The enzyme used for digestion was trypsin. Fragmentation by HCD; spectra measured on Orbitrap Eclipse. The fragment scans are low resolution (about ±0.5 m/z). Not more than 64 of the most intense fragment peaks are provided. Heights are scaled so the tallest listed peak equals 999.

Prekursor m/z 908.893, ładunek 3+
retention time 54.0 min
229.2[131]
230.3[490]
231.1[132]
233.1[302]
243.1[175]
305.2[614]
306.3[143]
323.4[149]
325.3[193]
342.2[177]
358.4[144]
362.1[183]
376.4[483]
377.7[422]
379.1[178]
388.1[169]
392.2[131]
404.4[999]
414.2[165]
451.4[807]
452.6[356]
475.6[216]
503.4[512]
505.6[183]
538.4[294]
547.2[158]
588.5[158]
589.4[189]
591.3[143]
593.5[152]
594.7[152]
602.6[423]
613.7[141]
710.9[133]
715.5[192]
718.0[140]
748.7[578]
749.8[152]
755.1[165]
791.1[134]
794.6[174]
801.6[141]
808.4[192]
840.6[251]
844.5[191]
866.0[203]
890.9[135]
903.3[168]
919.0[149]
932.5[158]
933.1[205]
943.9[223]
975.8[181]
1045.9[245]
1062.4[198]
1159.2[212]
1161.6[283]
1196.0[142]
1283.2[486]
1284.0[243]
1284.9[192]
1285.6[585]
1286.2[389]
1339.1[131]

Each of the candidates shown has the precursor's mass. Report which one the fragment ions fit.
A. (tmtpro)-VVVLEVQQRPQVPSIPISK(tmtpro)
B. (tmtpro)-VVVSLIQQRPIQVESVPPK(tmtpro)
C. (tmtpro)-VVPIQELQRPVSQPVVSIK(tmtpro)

Option A, (tmtpro)-VVVLEVQQRPQVPSIPISK(tmtpro). b and y ions with a match: 15 for A, 8 for B and 4 for C.

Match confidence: 99%
Annotation: 451.4 (y1) | 538.4 (y2) | 748.7 (y4) | 1045.9 (y7) | 1062.4 (y16^2) | 1161.6 (y18^2) | 404.4 (b1) | 503.4 (b2) | 602.6 (b3) | 715.5 (b4) | 943.9 (b6) | 791.1 (b11^2) | 840.6 (b12^2) | 376.4 (a1) | 903.3 (p-H2O^3) | 749.8 (y4 13C)